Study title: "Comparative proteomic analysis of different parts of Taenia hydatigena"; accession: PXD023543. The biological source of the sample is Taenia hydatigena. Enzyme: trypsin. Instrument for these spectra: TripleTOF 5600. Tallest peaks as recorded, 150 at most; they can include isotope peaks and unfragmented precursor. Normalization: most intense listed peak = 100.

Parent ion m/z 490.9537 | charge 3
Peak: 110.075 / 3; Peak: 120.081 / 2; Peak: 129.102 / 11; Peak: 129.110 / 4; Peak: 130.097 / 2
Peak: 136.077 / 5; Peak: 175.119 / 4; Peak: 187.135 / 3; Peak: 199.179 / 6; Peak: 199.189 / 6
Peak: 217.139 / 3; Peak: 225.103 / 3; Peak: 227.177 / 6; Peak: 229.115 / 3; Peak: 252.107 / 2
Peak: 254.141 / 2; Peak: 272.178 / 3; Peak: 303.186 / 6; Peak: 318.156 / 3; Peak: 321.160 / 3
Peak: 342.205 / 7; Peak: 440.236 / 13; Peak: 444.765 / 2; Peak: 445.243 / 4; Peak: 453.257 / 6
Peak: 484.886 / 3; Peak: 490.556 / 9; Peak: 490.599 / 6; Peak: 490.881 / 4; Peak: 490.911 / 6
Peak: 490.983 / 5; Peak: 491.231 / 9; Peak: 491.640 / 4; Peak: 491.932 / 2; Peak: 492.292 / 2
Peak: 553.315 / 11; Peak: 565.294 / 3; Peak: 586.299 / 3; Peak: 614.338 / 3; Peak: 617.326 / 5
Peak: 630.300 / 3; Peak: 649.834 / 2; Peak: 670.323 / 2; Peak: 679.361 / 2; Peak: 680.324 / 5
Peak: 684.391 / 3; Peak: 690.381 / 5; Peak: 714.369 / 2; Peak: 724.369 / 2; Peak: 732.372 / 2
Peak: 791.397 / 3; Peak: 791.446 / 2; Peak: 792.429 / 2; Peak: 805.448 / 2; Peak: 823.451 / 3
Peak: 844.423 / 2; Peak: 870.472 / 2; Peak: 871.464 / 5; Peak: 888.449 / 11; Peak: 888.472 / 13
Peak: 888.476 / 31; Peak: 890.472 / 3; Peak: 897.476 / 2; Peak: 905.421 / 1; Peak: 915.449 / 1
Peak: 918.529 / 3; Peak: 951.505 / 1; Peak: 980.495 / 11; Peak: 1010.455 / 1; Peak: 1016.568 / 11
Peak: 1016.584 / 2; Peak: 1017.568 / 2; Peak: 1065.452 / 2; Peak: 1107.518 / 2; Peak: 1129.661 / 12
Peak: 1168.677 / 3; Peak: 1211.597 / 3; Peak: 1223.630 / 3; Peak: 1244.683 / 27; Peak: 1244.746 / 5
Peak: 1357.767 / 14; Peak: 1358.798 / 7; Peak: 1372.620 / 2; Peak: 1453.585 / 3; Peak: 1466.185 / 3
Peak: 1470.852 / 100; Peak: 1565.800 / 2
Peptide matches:
  ILDIKPTHIHQR	confident, 99%
Molecular formula: C66H111N21O17
Theoretical neutral mass: 1469.8467 Da
Precursor mass error: -5.0 ppm
Matched intensity: 53%
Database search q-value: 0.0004
From protein: D-fructose-1,6-bisphosphate 1-phosphohydrolase (TASK_LOCUS9139, A0A0R3WEA5)
Protein positions: 20-31
Precursor neutral mass: 1469.839 Da
Residues the ladder does not order: P6-T7
Peak assignments: {"175.119": "y1 +R", "440.236": "y3 +HQ", "553.315": "y4 +I", "690.381": "y5 +H", "888.476": "y7 +PT", "1016.568": "y8 +K", "1129.661": "y9 +I", "1244.683": "y10 +D", "1357.767": "y11 +L", "453.257": "y11^3", "227.177": "b2 +IL", "342.205": "b3 +D", "918.529": "b8", "1168.677": "b10 +IH", "870.472": "y7-H2O", "871.464": "y7-NH3", "614.338": "y10-NH3^2", "199.179": "a2", "1470.852": "prec", "714.369": "internal PTHIHQ", "1017.568": "y8 M+1"}